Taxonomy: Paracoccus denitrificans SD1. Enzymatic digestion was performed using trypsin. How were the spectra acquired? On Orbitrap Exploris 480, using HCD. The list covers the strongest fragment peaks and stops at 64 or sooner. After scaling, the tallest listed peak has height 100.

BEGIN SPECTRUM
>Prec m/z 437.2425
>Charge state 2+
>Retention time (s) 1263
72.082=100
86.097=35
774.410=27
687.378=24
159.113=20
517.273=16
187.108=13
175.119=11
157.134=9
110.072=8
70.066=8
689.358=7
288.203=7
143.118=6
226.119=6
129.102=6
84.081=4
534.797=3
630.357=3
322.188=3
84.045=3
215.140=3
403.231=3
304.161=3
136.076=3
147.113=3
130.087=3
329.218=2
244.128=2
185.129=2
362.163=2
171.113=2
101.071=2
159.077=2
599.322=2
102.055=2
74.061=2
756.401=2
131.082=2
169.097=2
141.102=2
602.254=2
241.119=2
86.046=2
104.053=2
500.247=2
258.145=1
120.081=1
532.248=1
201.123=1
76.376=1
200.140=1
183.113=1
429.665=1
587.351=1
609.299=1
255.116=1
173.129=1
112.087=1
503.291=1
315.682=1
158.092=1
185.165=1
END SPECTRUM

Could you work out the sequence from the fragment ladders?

The precursor at m/z 437.2425 with charge 2+ has a neutral mass of 872.470 Da.

y-ion ladder, read starting at the C-terminus, from H2O plus a proton (19.018):
y1 175.119: +156.101 = R
y2 304.161: +129.042 = E
y3 403.231: +99.070 = V
y4 517.273: +114.042 = N
y5 630.357: +113.084 = L/I
y6 687.378: +57.021 = G
y7 774.410: +87.032 = S
Delta mass, final y ion to intact peptide (MH+): 99.07 = V

In the b series, reading runs from the N-terminus and begins at a proton (1.007):
b2 187.108: +186.101 = a gap (could be S + V, in either order)
b3 244.128: +57.020 = G

The spectrum is assigned to VSGINVER, calculated mass 872.472 Da. These steps cannot tell L from I.

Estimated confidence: 0.99
Annotation:
72.082  imm. V
84.045  imm. E-H2O
86.097  imm. L/I
102.055  imm. E
112.087  imm. R-NH3
143.118  internal GI-CO
158.092  y1-NH3
159.113  a2
169.097  b2-H2O
171.113  internal GI
175.119  y1
187.108  b2
226.119  b3-H2O
244.128  b3
258.145  internal SGI
304.161  y2
315.682  y5++
403.231  y3
500.247  y4-NH3
517.273  y4
630.357  y5
687.378  y6
756.401  y7-H2O
774.410  y7